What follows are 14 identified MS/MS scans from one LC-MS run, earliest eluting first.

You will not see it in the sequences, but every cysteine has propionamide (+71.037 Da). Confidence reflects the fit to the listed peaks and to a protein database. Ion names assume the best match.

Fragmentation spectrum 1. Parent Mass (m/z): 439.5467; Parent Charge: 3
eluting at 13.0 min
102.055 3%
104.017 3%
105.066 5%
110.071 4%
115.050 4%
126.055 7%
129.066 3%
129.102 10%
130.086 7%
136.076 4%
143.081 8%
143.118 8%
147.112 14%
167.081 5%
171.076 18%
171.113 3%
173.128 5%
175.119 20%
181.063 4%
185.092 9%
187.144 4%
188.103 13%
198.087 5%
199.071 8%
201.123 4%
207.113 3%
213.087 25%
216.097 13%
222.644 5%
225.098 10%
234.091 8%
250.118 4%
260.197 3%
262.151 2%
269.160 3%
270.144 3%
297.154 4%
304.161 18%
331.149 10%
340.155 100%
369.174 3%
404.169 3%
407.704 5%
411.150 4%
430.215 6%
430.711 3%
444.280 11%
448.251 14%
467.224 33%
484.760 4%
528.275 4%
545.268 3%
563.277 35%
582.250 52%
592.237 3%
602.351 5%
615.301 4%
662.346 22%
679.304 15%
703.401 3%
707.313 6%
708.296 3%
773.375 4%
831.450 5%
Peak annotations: y1 = 147.112, y2 = 260.197, y4 = 444.280, y4 2+ = 222.644, y6 = 602.351, y7 = 703.401, y8 = 831.450, y9 2+ = 484.760, y10 2+ = 528.275, y11 2+ = 615.301, y1-H2O = 129.102, y1-NH3 = 130.086, a2 = 234.091, imm H = 110.071
Proposed peptide: SCSHQTSAPSLK
Confidence in the match: 0.90
Molecular formula: C53H89N17O20S; Theoretical neutral mass: 1315.6190 Da; Mass error: -0.6 ppm; Measured neutral mass: 1315.618 Da

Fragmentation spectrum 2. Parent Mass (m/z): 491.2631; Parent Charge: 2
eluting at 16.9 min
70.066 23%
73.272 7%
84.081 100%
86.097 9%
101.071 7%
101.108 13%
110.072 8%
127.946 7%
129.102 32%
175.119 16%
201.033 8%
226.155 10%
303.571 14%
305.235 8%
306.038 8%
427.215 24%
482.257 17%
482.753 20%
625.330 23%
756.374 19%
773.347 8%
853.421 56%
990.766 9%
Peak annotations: y1 = 175.119, y5 = 625.330, y6 = 756.374, y7 = 853.421, y7 2+ = 427.215, b2 = 226.155, a1 = 101.108, precursor-H2O 2+ = 482.257, precursor-NH3 2+ = 482.753, imm P = 70.066, imm K-NH3 = 84.081
Proposed peptide: KPMTSYVR
Confidence in the match: 0.99
Molecular formula: C43H72N12O12S; Theoretical neutral mass: 980.5113 Da; Mass error: +0.3 ppm; Taxon: Bos taurus; Measured neutral mass: 980.512 Da

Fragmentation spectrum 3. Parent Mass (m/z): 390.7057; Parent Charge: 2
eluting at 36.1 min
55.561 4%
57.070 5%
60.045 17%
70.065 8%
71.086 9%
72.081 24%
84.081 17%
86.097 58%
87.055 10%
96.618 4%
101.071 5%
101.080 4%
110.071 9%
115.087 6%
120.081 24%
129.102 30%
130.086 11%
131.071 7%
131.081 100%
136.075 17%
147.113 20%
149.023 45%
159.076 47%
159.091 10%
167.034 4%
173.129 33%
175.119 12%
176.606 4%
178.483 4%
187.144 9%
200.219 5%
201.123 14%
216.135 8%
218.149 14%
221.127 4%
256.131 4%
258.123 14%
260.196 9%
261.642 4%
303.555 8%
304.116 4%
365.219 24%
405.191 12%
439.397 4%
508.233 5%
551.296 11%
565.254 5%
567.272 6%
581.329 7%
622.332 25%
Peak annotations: y1 = 147.113, y2 = 218.149, y3 = 365.219, y4 = 551.296, y5 = 622.332, b2 = 159.076, y1-H2O = 129.102, y1-NH3 = 130.086, y2-NH3 = 201.123, a1 = 60.045, a2 = 131.081, int(AW) = 258.123, int(AWF) = 405.191, imm K-NH3 = 84.081, imm F = 120.081, imm W = 159.091
Proposed peptide: SAAWFAK
Confidence in the match: 0.98
Molecular formula: C38H53N9O9; Theoretical neutral mass: 779.3966 Da; Mass error: +0.3 ppm; Taxon: Bos taurus; Measured neutral mass: 779.397 Da

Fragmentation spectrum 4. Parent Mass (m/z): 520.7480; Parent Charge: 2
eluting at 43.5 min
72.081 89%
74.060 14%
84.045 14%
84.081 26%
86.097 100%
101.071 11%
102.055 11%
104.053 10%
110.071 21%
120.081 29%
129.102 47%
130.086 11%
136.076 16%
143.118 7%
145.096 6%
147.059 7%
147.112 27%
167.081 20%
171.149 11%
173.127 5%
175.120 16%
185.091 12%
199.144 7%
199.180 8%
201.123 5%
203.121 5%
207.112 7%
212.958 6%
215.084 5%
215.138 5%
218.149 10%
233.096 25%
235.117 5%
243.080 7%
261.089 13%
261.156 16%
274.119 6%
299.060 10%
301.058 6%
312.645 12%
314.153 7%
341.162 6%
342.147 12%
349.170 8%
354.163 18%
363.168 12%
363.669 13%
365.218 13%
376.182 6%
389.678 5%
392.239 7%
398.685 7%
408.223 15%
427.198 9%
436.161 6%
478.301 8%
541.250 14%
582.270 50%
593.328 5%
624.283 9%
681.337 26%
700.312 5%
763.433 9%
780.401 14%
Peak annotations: y1 = 147.112, y2 = 261.156, y3 = 408.223, y4 = 582.270, y5 = 681.337, y6 = 780.401, b2 = 261.089, y1-H2O = 129.102, y1-NH3 = 130.086, b2-H2O = 243.080, b3-H2O = 342.147, a1 = 102.055, a2 = 233.096, int(CFN) = 436.161, imm V = 72.081, imm E-H2O = 84.045, imm K-NH3 = 84.081, imm M = 104.053, imm F = 120.081
Proposed peptide: EMVVCFNK
Confidence in the match: 0.99
Molecular formula: C45H73N11O13S2; Theoretical neutral mass: 1039.4831 Da; Mass error: -1.6 ppm; Taxon: Bos taurus; Measured neutral mass: 1039.481 Da

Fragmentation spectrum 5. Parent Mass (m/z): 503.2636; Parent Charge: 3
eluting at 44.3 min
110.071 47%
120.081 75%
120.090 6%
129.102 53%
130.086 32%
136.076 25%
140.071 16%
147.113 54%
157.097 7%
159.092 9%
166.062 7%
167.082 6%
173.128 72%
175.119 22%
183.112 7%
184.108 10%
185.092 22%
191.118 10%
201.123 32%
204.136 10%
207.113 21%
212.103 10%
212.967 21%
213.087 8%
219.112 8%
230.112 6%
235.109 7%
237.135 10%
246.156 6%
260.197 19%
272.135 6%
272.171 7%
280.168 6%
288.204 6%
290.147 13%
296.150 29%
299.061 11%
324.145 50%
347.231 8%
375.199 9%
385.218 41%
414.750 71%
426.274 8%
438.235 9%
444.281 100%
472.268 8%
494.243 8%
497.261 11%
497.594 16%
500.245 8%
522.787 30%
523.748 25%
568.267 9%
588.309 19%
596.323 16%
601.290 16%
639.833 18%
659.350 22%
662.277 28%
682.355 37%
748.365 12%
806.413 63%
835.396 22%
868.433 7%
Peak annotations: y1 = 147.113, y2 = 260.197, y3 = 347.231, y4 = 444.281, y7 2+ = 414.750, y8 2+ = 472.268, y9 2+ = 522.787, y10 2+ = 596.323, y11 2+ = 639.833, b2 = 230.112, y1-H2O = 129.102, y1-NH3 = 130.086, y4-H2O = 426.274, b2-H2O = 212.103, b2-NH3 = 213.087, b6-H2O = 662.277, b9-H2O 2+ = 523.748, precursor-H2O 3+ = 497.261, precursor-NH3 3+ = 497.594, int(DIR) = 385.218, int(DIRD) = 500.245, imm F = 120.081
Proposed peptide: QTSFTDIRDPSLK
Confidence in the match: 0.99
Molecular formula: C65H106N18O23; Theoretical neutral mass: 1506.7678 Da; Mass error: +0.8 ppm; Taxon: Bos taurus; Measured neutral mass: 1506.769 Da
Likely interfering peptide: SIFANVEAR/2 at m/z 503.77, with y1 = 175.119, b2 = 201.123, y2 = 246.156, y3 = 375.199, y5 = 588.309, y6 = 659.350, y7 = 806.413

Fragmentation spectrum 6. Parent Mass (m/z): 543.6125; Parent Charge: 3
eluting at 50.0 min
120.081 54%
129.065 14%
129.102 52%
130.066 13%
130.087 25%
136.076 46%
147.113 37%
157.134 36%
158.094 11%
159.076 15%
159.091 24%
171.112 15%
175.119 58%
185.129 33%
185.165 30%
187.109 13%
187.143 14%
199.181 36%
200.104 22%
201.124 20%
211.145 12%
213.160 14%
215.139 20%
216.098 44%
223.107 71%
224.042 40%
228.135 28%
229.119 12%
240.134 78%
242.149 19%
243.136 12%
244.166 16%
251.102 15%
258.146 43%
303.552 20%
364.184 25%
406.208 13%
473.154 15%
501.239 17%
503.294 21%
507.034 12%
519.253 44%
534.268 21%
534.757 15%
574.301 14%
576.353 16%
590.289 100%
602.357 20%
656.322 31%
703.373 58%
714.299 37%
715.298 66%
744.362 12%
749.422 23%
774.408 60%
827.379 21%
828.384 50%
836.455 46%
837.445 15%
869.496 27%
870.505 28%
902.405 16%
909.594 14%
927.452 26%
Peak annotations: y1 = 175.119, y4 = 519.253, y5 = 590.289, y6 = 703.373, y7 = 774.408, b2 = 228.135, b6 = 656.322, y1-NH3 = 158.094, y4-H2O = 501.239
Proposed peptide: VQDLEAAQALAQSER
Confidence in the match: 0.99
Molecular formula: C67H113N21O26; Theoretical neutral mass: 1627.8166 Da; Mass error: -0.5 ppm; Taxon: Bos taurus; Measured neutral mass: 1627.816 Da

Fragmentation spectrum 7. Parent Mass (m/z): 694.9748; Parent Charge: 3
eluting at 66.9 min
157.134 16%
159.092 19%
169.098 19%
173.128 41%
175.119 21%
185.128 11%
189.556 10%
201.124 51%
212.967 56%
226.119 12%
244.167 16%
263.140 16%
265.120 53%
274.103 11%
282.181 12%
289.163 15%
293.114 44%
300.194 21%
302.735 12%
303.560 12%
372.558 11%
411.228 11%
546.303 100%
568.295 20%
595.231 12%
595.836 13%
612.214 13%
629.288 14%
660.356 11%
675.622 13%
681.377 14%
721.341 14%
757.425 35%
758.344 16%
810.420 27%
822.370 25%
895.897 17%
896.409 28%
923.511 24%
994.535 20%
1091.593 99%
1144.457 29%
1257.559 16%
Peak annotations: y1 = 175.119, y9 = 1144.457, y10 = 1257.559, y10 2+ = 629.288, y12 2+ = 721.341, y14 2+ = 822.370, y15 2+ = 895.897, b2 = 293.114, a2 = 265.120, int(SDA) = 274.103
Proposed peptide: YEFSDALLCHDDELEGR
Confidence in the match: 0.90
Molecular formula: C89H131N23O33S; Theoretical neutral mass: 2081.9000 Da; Mass error: +1.2 ppm; Taxon: Bos taurus; Measured neutral mass: 2081.903 Da

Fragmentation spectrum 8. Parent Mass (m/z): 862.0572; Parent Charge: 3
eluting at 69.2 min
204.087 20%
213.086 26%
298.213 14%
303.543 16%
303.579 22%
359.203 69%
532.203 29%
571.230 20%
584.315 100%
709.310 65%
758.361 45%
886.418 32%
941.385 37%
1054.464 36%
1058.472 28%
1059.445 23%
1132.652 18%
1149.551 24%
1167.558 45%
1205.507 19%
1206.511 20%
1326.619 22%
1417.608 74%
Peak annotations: y3 = 359.203, y5 = 584.315, y6 = 758.361, y7 = 886.418, y9 = 1058.472, y12 = 1417.608, y12 2+ = 709.310, b10 = 941.385, b11 = 1054.464, b12 = 1167.558, b12-H2O = 1149.551, int(PD) = 213.086, int(PDFGD) = 532.203
Proposed peptide: GPSEPGETADLLPDFGDQCPQPSR
Confidence in the match: 0.90
Molecular formula: C109H166N30O41S; Theoretical neutral mass: 2583.1547 Da; Mass error: -1.9 ppm; Taxon: Bos taurus; Measured neutral mass: 2583.150 Da

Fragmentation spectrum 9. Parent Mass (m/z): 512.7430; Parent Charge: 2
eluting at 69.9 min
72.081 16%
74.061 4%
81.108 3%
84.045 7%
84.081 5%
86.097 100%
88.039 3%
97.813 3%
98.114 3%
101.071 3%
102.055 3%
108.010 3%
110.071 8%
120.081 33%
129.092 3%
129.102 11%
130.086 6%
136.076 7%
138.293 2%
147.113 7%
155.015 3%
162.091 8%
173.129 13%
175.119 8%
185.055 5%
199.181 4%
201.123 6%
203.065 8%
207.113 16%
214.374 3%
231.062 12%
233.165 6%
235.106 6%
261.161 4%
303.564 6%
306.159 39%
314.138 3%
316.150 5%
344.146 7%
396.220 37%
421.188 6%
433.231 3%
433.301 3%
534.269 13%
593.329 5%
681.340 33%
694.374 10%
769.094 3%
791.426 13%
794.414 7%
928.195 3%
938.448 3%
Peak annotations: y1 = 175.119, y2 = 306.159, y3 = 421.188, y4 = 534.269, y5 = 681.340, y6 = 794.414, b2 = 231.062, b3 = 344.146, a1 = 88.039, a2 = 203.065, a3 = 316.150, int(IF-CO) = 233.165, int(IF) = 261.161, imm L/I = 86.097, imm F = 120.081
Proposed peptide: DDIFLDMR
Confidence in the match: 0.99
Molecular formula: C44H69N11O15S; Theoretical neutral mass: 1023.4695 Da; Mass error: +1.9 ppm; Taxon: Bos taurus; Measured neutral mass: 1023.471 Da

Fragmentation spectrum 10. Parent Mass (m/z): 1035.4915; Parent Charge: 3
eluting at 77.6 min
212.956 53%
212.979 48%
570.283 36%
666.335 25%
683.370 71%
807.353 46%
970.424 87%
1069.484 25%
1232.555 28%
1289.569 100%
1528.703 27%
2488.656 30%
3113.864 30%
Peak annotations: y8 = 807.353, y9 = 970.424, y10 = 1069.484, y11 = 1232.555, y12 = 1289.569, b6 = 570.283, b7 = 683.370, b7-NH3 = 666.335
Proposed peptide: ALADAQIPYSAVEQACIGYVYGDSTSGQR
Confidence in the match: 0.90
Molecular formula: C134H206N36O47S; Theoretical neutral mass: 3103.4557 Da; Mass error: -1.0 ppm; Taxon: Bos taurus; Measured neutral mass: 3103.453 Da

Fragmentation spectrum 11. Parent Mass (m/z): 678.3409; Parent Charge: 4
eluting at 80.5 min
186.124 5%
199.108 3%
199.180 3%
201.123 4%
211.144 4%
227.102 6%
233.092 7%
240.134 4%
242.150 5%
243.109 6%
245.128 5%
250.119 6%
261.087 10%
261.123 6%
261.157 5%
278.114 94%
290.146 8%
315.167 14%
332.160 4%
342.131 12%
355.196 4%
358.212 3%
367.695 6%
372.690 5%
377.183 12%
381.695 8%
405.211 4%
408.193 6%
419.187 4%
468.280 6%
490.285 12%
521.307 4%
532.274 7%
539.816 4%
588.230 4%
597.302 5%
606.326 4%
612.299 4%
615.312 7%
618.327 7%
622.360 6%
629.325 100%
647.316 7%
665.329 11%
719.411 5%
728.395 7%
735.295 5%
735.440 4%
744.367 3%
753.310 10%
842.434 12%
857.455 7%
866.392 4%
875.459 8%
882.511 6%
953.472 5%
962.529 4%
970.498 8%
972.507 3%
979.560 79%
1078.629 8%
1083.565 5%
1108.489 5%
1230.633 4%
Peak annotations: y2 = 290.146, y3 = 419.187, y4 = 532.274, y5 = 629.325, y5 2+ = 315.167, y6 = 728.395, y7 = 842.434, y8 = 970.498, y9 = 1083.565, y10 = 1230.633, b3 = 355.196, b5 = 665.329, b6 2+ = 381.695, b7 = 875.459, b8 = 972.507, y5-NH3 = 612.299, y8-NH3 = 953.472, b2-H2O = 240.134, b5-H2O = 647.316, b6-H2O = 744.367, b6-H2O 2+ = 372.690, b7-H2O = 857.455, int(PED) = 342.131, int(FPI) = 358.212, int(PYF) = 408.193, int(PYFPI) = 618.327, int(PEDYTF) = 753.310
Proposed peptide: EKPYFPIPEDYTFIQNVPLEDR
Confidence in the match: 0.99
Molecular formula: C127H184N28O38; Theoretical neutral mass: 2709.3326 Da; Mass error: +0.7 ppm; Taxon: Bos taurus; Measured neutral mass: 2709.334 Da
Likely interfering peptide: YNVPFLTFINK/2 at m/z 678.37, with y2 = 261.157, b2 = 278.114, b3 = 377.183, y4 = 521.307, y5 = 622.360, y6 = 735.440, y7 = 882.511, y8 = 979.560, y9 = 1078.629

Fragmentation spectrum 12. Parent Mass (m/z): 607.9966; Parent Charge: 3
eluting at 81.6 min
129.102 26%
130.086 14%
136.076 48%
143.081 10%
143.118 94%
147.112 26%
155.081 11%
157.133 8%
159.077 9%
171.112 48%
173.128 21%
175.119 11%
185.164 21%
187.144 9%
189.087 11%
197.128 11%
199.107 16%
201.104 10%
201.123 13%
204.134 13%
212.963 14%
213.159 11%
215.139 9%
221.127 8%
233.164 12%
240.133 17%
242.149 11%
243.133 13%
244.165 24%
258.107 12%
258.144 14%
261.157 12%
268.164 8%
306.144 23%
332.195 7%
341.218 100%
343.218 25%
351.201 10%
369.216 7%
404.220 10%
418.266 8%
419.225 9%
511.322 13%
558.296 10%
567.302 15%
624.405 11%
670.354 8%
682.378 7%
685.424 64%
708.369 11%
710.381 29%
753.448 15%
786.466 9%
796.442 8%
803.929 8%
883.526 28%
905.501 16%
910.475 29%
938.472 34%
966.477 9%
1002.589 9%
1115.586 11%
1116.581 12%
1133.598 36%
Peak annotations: y1 = 147.112, y2 = 244.165, y3 = 341.218, y3 2+ = 171.112, y5 = 511.322, y6 = 624.405, y7 = 753.448, b2 = 189.087, y1-H2O = 129.102, y1-NH3 = 130.086, b3-H2O = 258.107, int(GLP) = 268.164, imm Y = 136.076
Proposed peptide: STSILEFYQELGLPPK
Confidence in the match: 0.90
Molecular formula: C85H132N18O26; Theoretical neutral mass: 1820.9560 Da; Mass error: +6.6 ppm; Taxon: Bos taurus; Measured neutral mass: 1820.968 Da

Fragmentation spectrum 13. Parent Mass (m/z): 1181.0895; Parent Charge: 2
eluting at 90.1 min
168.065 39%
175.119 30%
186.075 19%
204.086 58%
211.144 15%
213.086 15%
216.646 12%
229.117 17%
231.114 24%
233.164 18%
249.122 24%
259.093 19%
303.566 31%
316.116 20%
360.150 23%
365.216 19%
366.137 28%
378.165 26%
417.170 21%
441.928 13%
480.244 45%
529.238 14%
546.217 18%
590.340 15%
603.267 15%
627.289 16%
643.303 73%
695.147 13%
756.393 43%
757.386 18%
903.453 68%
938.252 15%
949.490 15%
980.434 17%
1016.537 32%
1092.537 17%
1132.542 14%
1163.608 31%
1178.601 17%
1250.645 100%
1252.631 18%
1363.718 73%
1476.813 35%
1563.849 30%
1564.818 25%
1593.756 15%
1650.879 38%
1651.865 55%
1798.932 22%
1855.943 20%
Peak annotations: y3 = 365.216, y4 = 480.244, y5 = 643.303, y6 = 756.393, y7 = 903.453, y8 = 1016.537, y9 = 1163.608, y10 = 1250.645, y11 = 1363.718, y12 = 1476.813, y13 = 1563.849, y14 = 1650.879, b2 = 249.122, b3 = 378.165, b2-H2O = 231.114, b3-H2O = 360.150, b5-H2O = 546.217, b9-H2O = 980.434, int(EE) = 259.093, int(EEG) = 316.116
Proposed peptide: FTEEGFSSLISFIFIYDAFK
Confidence in the match: 0.99
Molecular formula: C116H161N21O32; Theoretical neutral mass: 2360.1617 Da; Mass error: +1.2 ppm; Taxon: Bos taurus; Measured neutral mass: 2360.164 Da

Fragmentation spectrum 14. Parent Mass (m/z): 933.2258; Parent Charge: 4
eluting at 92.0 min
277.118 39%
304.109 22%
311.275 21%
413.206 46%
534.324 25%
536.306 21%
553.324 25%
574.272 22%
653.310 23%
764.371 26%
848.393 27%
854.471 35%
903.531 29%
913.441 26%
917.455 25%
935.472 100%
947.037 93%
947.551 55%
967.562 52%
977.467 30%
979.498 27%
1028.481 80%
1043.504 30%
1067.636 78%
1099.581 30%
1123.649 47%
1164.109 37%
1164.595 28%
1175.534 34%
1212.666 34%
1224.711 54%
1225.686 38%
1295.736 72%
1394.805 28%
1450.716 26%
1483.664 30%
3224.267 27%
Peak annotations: y4 = 553.324, y7 = 854.471, y8 = 967.562, y10 = 1123.649, y11 = 1224.711, y12 = 1295.736, y13 = 1394.805, y17 2+ = 903.531, y18 2+ = 947.037, y22 2+ = 1164.109, b9 = 1028.481, b10 = 1175.534, int(SDT) = 304.109
Proposed peptide: DLQEDKEAVFEVSDTMSAVLQVATGVISTLQIHR
Confidence in the match: 0.90
Molecular formula: C161H265N43O56S; Theoretical neutral mass: 3728.8931 Da; Mass error: -5.1 ppm; Taxon: Bos taurus; Measured neutral mass: 3728.874 Da

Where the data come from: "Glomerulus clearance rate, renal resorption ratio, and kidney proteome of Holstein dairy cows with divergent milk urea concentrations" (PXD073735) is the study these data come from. Source species: Bos taurus. Sample conditions: strain: German Holstein; material: kidney cortex and medulla; medium: total mixed ration, 15% crude protein. Cleavage enzyme: trypsin. The experiment used Q Exactive HF as its mass spectrometer.